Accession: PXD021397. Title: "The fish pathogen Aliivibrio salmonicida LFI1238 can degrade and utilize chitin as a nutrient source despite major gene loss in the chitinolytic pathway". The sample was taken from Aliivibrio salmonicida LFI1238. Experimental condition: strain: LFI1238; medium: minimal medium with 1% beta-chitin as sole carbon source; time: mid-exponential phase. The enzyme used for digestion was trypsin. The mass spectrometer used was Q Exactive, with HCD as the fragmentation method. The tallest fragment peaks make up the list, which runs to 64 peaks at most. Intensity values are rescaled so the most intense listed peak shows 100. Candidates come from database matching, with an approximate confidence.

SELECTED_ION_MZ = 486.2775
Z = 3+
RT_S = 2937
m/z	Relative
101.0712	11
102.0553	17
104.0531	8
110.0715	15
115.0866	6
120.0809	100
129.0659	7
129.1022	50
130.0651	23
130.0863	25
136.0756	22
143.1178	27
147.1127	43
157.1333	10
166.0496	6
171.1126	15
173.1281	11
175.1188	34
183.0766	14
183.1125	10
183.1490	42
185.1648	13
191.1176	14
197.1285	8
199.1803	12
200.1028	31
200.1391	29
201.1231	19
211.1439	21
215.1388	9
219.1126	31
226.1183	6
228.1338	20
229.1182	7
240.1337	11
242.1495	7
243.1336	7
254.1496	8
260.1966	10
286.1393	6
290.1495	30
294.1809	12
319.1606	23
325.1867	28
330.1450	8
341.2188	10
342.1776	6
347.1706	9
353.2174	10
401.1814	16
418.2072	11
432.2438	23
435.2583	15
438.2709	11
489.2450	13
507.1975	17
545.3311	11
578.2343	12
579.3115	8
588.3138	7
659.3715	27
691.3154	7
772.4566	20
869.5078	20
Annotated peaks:
- 101.07: immonium Q
- 120.08: immonium F
- 129.10: y1-H2O
- 130.09: y1-NH3
- 147.11: y1
- 183.08: b2-NH3
- 200.10: b2
- 242.15: internal-AAV
- 286.14: internal-LGD
- 290.15: internal-FAA
- 319.16: y3
- 325.19: internal-PLN
- 330.15: b3-NH3
- 341.22: internal-LNL
- 347.17: b3
- 401.18: b4-NH3
- 418.21: b4
- 432.24: y4
- 435.26: y8++
- 438.27: internal-PLNL
- 489.25: b5
- 545.33: y5
- 588.31: b6
- 659.37: y6
- 772.46: y7
- 869.51: y8
Ranked matches: {"AQFAAVPLNLLGDK": "very high, 99%"}
Mods: none
Chemical formula: C67H109N17O19
Calculated mass: 1455.8086 Da
Mass error: +1.4 ppm
Backbone bonds with an ion: 11 of 13
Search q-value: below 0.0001
Source protein: Phosphoserine aminotransferase (serC, B6EHR4)
Species: Aliivibrio salmonicida
Observed mass: 1455.811 Da
Stretches of unproven order: A1-Q2, G12-D13